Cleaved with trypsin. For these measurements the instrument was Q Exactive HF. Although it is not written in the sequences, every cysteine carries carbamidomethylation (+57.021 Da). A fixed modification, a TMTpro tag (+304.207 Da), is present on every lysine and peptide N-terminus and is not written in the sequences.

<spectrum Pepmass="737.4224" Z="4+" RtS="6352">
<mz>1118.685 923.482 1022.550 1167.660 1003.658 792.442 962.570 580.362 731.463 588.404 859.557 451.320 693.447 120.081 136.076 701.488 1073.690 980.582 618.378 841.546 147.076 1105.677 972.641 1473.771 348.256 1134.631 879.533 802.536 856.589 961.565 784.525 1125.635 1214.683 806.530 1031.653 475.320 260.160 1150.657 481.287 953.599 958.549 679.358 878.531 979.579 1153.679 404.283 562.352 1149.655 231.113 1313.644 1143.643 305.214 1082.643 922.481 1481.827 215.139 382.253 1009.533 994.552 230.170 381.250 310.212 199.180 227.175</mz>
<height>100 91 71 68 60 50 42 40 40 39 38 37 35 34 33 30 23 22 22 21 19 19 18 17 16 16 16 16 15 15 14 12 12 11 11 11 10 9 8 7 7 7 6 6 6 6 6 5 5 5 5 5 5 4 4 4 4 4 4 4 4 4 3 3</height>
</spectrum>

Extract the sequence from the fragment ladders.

The precursor ion at m/z 737.4224 carries charge 4+, so its neutral mass is 2945.660 Da.

Reading the y ions from the C-terminus, with water plus a proton (19.018) as the start:
y1 451.320: +432.302 = K(+304.21)
y2 580.362: +129.042 = E
y3 693.447: +113.085 = L/I
y4 806.530: +113.083 = L/I
y5 953.599: +147.069 = F
y6 1082.643: +129.044 = E
y7 1153.679: +71.036 = A
From the last y ion to the intact peptide (MH+): 1792.99 = an unassigned stretch

b series from the N-terminal end, starting value H+ (1.007):
b1 404.283: +403.276 = V with the terminal +304.21
b2 475.320: +71.037 = A
b3 588.404: +113.084 = L/I
b4 701.488: +113.084 = L/I
b5 802.536: +101.048 = T
b6 859.557: +57.021 = G
b7 972.641: +113.084 = L/I
b8 1073.690: +101.049 = T

b 1073.690 plus y 1153.679 differs from the neutral mass plus two protons by 720.31 = an unassigned stretch

What the steps support is VALLTGLT<gap 720.31>AEFLLEK; they leave the rest open. L = Leu or Ile.

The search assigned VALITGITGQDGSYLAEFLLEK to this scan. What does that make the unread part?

720.31 = GQDGSYL (calculated 720.308)
The whole peptide comes to 2945.661 Da, against 2945.660 measured.

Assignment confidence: 0.99
Peak assignments: imm. F (120.08), imm. Y (136.08), cleaved tag (305.21), b1 (404.28), y1 (451.32), b2 (475.32), y2-H2O (562.35), y2 (580.36), b3 (588.40), y3 (693.45), b4 (701.49), b5-H2O (784.53), b5 (802.54), y4 (806.53), b6-H2O (841.55), b6 (859.56), y5 (953.60), b7 (972.64), b8 (1073.69), y6 (1082.64), y7 (1153.68)